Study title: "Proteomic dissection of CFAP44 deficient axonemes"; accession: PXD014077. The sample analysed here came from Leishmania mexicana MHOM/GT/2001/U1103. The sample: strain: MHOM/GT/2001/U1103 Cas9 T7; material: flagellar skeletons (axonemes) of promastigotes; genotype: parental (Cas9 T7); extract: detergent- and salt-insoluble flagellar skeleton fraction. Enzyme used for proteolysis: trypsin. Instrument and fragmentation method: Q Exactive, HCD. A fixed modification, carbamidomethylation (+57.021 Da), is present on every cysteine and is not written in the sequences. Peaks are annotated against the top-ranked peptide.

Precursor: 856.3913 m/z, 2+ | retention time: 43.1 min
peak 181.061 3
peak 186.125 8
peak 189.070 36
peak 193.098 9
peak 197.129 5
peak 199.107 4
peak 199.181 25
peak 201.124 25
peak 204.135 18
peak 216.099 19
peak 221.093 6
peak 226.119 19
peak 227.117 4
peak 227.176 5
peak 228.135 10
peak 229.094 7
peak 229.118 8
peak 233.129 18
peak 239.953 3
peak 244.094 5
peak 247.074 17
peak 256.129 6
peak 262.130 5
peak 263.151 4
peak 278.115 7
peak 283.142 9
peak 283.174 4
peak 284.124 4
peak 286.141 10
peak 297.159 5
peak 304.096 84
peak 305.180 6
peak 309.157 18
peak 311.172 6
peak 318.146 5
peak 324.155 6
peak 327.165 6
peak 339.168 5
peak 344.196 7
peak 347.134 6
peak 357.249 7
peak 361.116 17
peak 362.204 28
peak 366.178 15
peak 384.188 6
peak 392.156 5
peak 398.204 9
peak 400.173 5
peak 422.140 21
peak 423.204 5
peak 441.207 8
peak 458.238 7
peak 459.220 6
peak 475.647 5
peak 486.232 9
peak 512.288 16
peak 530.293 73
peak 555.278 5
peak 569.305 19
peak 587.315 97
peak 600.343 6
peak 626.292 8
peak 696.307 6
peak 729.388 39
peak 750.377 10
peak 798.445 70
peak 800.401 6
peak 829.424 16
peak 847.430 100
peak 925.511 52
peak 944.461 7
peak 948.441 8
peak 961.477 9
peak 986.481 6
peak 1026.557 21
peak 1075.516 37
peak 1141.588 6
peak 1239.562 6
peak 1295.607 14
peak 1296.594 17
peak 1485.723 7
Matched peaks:
204.135: y2 +GK
305.180: y3 +T
362.204: y4 +G
530.293: y6 +PA
587.315: y7 +G
750.377: y8 +Y
847.430: y9 +P
961.477: y10 +N
1075.516: y12 +GG
1295.607: y14 +GY
189.070: b2 +GM
304.096: b3 +D
186.125: y2-H2O
344.196: y4-H2O
512.288: y6-H2O
569.305: y7-H2O
829.424: y9-H2O
193.098: int. GY-CO
201.124: int. DL-CO
216.099: int. GTG
221.093: int. GY
226.119: int. GPA
229.094: int. GGN
229.118: int. DL
247.074: int. MD
278.115: int. GYG
283.142: int. GPAG
286.141: int. DLG
318.146: int. PYG
327.165: int. PAGT
384.188: int. PAGTG
392.156: int. YGGN
486.232: int. PYGPA
Peptide: GMDLGYGGNPYGPAGTGK [99%]
PTMs: none | Monoisotopic mass: 1710.7672 Da | Precursor mass error: +0.5 ppm | Explained intensity: 59% | Cleavages seen: 12 of 17 | Species: Leishmania mexicana
Another precursor seems to contribute: AAPASAAAAHAAEFSSSSSVPTPQISR [z=3] - b4 311.172, b5 398.204, y5 600.343, y7 798.445